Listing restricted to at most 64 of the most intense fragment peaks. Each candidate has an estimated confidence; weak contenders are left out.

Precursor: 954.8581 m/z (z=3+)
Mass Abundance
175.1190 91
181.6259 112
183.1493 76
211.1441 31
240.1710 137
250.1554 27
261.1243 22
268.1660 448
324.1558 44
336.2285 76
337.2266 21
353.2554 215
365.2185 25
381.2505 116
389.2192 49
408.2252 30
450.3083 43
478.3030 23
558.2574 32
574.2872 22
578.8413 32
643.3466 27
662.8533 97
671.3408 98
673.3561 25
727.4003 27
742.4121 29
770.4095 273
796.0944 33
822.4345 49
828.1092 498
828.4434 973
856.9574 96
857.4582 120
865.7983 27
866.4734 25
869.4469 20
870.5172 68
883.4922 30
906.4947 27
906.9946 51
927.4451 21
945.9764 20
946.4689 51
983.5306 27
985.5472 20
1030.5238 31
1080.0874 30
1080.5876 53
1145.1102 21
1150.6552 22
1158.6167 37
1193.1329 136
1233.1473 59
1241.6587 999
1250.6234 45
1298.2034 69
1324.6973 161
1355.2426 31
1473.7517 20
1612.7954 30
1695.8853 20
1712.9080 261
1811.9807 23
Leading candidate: GPILPPESFLVPYKPNQDQILNNLR (probable)
Mods: none
Theoretical neutral mass: 2861.5440 Da
Precursor mass error: +3.0 ppm
Backbone bonds with an ion: 10 of 24
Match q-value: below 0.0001
Measured neutral mass: 2861.552 Da
Residues the ladder does not order: G1-I3, P6-E7, S8-L10, P12-K14, P15-Q17, Q19-L24
Fragment assignments: y(1) (175.12) | y(7) (870.52) | y(8) (985.55) | y(11) (1324.70) | y(11)^2+ (662.85) | y(14) (1712.91) | y(14)^2+ (856.96) | y(15) (1811.98) | y(15)^2+ (906.49) | y(18)^2+ (1080.09) | y(20)^2+ (1193.13) | y(21)^2+ (1241.66) | y(22)^2+ (1298.20) | y(22)^3+ (865.80) | b(3) (268.17) | b(4) (381.25) | b(5) (478.30) | b(11) (1150.66) | y(14)-NH3 (1695.89) | y(21)-NH3^2+ (1233.15) | b(3)-H2O (250.16) | b(16)-H2O^2+ (866.47) | a(3) (240.17) | a(4) (353.26) | a(5) (450.31) | int PI-CO (183.15) | int PI (211.14) | int PY (261.12) | int PPE (324.16) | int PYK (389.22) | int PPESF (558.26) | int PESFL (574.29) | int PPESFL (671.34) | int PESFLV (673.36) | y(14)^2+ 13C (857.46) | y(15)^2+ 13C (906.99) | y(18)^2+ 13C (1080.59)

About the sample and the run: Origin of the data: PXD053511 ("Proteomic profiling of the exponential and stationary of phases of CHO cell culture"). Species: Cricetulus griseus. Experimental condition: strain: CHO-K1GS (non-antibody producing); material: cell pellet; medium: CD FortiCHO with 4 mM L-glutamine; treatment: cycloheximide before harvest; dose: 100 µg/ml for 5 min; time: 96 h (exponential phase). The proteins had been digested by trypsin. MS2 spectra: HCD, acquired on Orbitrap Eclipse.